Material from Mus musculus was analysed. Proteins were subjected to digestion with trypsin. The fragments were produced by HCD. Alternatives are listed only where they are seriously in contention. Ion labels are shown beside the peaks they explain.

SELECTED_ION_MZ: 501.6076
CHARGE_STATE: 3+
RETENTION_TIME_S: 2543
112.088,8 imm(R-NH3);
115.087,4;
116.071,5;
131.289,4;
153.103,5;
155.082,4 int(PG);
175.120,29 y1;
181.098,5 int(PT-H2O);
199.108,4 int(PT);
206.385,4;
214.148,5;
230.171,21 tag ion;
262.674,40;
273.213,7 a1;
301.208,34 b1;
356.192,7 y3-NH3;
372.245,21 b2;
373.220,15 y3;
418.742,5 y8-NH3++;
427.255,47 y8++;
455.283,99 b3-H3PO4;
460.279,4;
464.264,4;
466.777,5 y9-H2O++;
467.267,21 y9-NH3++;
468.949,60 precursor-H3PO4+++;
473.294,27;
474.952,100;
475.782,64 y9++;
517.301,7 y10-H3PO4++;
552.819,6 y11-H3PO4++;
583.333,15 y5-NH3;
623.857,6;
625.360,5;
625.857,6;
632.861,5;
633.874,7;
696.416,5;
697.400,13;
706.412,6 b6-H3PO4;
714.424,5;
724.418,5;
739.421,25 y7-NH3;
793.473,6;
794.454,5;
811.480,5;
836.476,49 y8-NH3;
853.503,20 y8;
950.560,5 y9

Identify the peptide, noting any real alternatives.
(tmt)-AAT(ph)PPGVARPTR (prob. 0.99)

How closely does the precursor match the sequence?
With a calculated m/z of 501.6062, the error comes to +2.7 ppm.

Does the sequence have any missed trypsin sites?
No.

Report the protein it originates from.
Voltage-dependent calcium channel beta subunit-associated regulatory protein (Cbarp, Q66L44), residues 591 to 602.